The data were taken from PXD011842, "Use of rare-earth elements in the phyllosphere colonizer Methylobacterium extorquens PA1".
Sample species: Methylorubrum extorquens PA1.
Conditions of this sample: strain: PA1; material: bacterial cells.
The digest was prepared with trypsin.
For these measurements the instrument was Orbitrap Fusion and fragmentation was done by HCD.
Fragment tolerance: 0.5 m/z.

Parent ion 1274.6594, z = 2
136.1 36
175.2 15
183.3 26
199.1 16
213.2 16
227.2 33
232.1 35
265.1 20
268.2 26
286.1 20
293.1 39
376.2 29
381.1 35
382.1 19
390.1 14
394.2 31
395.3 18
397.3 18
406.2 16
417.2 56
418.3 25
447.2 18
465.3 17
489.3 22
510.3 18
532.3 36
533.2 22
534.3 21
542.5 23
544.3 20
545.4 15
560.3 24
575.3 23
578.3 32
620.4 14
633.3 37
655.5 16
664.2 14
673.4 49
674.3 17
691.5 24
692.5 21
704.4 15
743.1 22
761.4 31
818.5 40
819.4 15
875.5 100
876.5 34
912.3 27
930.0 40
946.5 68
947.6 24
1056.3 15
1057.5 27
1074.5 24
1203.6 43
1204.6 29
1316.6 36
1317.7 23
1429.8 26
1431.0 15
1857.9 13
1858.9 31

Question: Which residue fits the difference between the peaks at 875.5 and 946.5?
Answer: They sit 71.0 apart, and that matches alanine (A) (residue mass 71.0).

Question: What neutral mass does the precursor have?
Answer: 2547.304 Da, i.e. (m/z − 1.00728) × 2.

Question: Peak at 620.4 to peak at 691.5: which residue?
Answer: Delta = 71.1; match: alanine (A) (residue mass 71.0).

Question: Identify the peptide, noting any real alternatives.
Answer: LLYETAPIAFLIEQAGGGATDGQGR
Match probability: 0.99
Other possibilities: none

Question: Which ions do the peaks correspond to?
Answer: 136.1 Y immonium, 175.2 y(1), 199.1 a(2), 227.2 b(2), 232.1 y(2), 390.1 b(3), 417.2 y(4), 532.3 y(5), 620.4 b(5), 633.3 y(6), 673.4 b(6)-H2O, 674.3 b(6)-H2O isotope, 691.5 b(6), 704.4 y(7), 761.4 y(8), 818.5 y(9), 819.4 y(9) isotope, 875.5 y(10), 876.5 y(10) isotope, 946.5 y(11), 947.6 y(11) isotope, 1057.5 y(12)-NH3, 1074.5 y(12), 1203.6 y(13), 1204.6 y(13) isotope, 1316.6 y(14), 1317.7 y(14) isotope, 1429.8 y(15), 1431.0 y(15) isotope, 1857.9 y(19)

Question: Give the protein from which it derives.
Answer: Fructose-1,6-bisphosphatase class 1 (fbp, A9W1C8), residues 273 to 297.